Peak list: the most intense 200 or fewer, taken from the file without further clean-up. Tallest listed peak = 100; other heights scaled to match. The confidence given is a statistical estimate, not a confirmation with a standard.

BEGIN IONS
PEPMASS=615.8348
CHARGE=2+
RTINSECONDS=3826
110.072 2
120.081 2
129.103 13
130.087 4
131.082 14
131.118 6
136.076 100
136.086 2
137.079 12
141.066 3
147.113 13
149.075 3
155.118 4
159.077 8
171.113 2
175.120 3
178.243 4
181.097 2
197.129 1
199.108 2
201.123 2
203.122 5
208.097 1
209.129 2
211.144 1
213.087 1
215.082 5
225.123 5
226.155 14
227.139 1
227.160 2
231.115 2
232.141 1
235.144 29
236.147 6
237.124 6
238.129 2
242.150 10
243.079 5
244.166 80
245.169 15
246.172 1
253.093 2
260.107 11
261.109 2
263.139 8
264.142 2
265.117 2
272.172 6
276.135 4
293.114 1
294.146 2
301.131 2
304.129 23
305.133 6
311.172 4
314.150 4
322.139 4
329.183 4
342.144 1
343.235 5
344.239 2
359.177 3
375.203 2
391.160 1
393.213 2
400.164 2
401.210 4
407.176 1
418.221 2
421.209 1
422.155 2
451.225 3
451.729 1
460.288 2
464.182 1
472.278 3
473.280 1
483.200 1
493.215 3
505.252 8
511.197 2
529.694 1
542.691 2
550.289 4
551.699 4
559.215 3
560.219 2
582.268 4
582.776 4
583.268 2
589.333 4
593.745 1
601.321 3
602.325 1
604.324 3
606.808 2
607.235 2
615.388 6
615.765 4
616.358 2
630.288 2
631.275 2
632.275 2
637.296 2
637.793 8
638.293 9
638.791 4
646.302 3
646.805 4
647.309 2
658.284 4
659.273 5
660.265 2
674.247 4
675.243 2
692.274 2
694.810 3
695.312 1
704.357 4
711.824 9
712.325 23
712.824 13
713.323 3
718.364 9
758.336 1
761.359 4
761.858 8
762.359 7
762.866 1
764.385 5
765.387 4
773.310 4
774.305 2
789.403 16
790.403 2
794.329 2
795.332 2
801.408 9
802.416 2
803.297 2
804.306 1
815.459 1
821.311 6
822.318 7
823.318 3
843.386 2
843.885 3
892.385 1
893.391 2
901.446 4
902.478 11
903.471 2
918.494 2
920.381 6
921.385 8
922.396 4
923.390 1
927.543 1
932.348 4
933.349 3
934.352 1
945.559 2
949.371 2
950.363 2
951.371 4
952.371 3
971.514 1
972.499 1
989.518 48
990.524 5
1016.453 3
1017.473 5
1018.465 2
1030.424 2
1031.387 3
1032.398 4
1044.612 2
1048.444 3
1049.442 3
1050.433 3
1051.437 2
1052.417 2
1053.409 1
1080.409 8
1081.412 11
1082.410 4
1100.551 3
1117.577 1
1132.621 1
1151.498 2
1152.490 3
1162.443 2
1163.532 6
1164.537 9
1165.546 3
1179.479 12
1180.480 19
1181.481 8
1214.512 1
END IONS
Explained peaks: 175.120 [y1 +R]; 232.141 [y2 +G]; 418.221 [y3 +W]; 505.252 [y4 +S]; 604.324 [y5 +V]; 718.364 [y6 +N]; 789.403 [y7 +A]; 902.478 [y8 +L]; 989.518 [y9 +S]; 1117.577 [y10 +Q]; 242.150 [b2 +LQ]; 329.183 [b3 +S]; 971.514 [y9-H2O]; 972.499 [y9-NH3]; 1100.551 [y10-NH3]; 550.289 [y10-H2O++]; 225.123 [b2-NH3]; 311.172 [b3-H2O]; 790.403 [y7 13C]; 990.524 [y9 13C]
Proposed peptides:
  LQSLANVSWGR [very strong]
Formula: C54H87N17O16 | Error: +2.7 ppm | Share of listed intensity explained: 13% | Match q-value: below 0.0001 | Observed mass: 1229.655 Da | Residues the ladder does not order: none
Apparently also in the isolation window: GTYVMQFDHYEEVPK, charge 3, m/z 614.95; its peaks: 147.113 [y1]; 159.077 [b2]; 244.166 [y2]; 322.139 [b3]; 343.235 [y3]; 421.209 [b4]; 472.278 [y4]; 601.321 [y5]; 764.385 [y6]; 901.446 [y7]; 1163.532 [y9]

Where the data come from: This one is from Moorella thermoacetica ATCC 39073. Recorded for this sample: strain: ATCC 39073. Digestion was done with trypsin. Instrument: Orbitrap Fusion Lumos; fragmentation: HCD.